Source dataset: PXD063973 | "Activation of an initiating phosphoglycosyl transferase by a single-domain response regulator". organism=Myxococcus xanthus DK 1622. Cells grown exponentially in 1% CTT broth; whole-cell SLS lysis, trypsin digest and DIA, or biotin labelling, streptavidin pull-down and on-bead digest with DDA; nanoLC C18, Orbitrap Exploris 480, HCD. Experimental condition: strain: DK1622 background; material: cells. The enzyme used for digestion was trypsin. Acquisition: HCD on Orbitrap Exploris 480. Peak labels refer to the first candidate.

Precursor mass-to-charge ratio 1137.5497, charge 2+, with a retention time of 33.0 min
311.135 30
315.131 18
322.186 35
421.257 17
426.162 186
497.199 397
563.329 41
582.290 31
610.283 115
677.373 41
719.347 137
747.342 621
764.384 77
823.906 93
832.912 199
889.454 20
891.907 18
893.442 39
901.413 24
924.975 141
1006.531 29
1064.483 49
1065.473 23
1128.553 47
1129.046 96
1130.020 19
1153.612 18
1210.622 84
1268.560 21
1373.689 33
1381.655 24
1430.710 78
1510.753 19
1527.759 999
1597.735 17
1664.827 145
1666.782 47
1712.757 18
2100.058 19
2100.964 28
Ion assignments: 311.14 b4; 315.13 internal ENA; 322.19 internal AIH; 421.26 y3; 426.16 b5; 497.20 b6; 563.33 y5; 582.29 a7; 610.28 b7; 677.37 y6; 719.35 a8; 747.34 b8; 764.38 y14++; 823.91 y15-H2O++; 832.91 y15++; 889.45 y16++; 891.91 b18++; 893.44 y8; 901.41 b10; 924.98 y17++; 1006.53 y9; 1064.48 b11; 1128.55 p-H2O++; 1129.05 p-NH3++; 1210.62 y11; 1268.56 b13; 1373.69 y12; 1381.66 b14; 1430.71 y13; 1527.76 y14; 1597.74 b16; 1664.83 y15
Peptide call: [-17.0265]-QAGADAIHPGYGFLSENAAFVR
Posterior probability: 99%
Modified residues: cyclisation to pyroglutamate on the N-terminus
Formula: C103H148N28O31
Bonds covered: 14 of 21
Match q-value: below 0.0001
Protein match: Propionyl-CoA carboxylase, alpha subunit (pccA, Q1DDA2)
Residues the ladder does not order: Q1-A4, G12-F13, S15-E16, F20-R22